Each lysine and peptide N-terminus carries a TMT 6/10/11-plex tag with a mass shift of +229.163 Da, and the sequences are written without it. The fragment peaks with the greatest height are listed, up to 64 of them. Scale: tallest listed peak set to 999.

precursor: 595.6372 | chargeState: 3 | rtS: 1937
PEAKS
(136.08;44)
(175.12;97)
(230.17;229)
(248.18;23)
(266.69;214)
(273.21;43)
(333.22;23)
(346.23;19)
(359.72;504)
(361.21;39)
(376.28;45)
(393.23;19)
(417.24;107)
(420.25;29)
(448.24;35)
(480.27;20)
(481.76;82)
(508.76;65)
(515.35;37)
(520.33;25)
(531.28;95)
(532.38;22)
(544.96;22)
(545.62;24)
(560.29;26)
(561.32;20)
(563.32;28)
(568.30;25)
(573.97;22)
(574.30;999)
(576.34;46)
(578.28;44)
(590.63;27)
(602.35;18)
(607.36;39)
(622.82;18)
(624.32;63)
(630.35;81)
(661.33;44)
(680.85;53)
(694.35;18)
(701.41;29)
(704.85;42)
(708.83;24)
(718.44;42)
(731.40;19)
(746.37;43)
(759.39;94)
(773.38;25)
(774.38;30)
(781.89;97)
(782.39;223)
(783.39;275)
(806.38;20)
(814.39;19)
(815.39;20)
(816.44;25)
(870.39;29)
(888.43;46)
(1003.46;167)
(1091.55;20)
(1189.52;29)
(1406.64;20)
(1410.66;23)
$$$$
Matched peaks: 574.30 is prec-CH4SO+++, 359.72 is y4++, 230.17 is whole tag, 266.69 is y2++, 1003.46 is b7-CH4SO+, 417.24 is y5++, 175.12 is y1+, 531.28 is b3-CH4SO+, 759.39 is b5-CH4SO+, 481.76 is y6++, 630.35 is b4-CH4SO+, 888.43 is b6-CH4SO+, 718.44 is y4+, 361.21 is b1+, 515.35 is y2-NH3+, 448.24 is b2+, 1189.52 is b9-CH4SO+, 420.25 is a2+, 701.41 is y4-NH3+, 816.44 is y5-NH3+, 333.22 is a1+, 532.38 is y2+, 1091.55 is y7+, 694.35 is b4+
Leading candidate: MSM[Oxidation]VEEDGEKR (prob. 80%) / M[Oxidation]SMVEEDGEKR (prob. 15%)
The fragments leave the site open.
Source protein: Glycogen phosphorylase (Glyp, Q9XTL9); Location: 429-439; Organism: Drosophila melanogaster; Measured neutral mass: 1783.890 Da

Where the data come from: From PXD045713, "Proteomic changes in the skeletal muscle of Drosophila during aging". The biological source of the sample is Drosophila melanogaster. Experimental condition: run type: fraction series; strain: w1118; material: thorax (skeletal muscle), male; mixed conditions: age 1 week and 8 weeks; fraction: 9. enzyme=trypsin. Precursors were fragmented using HCD; instrument: Orbitrap Fusion.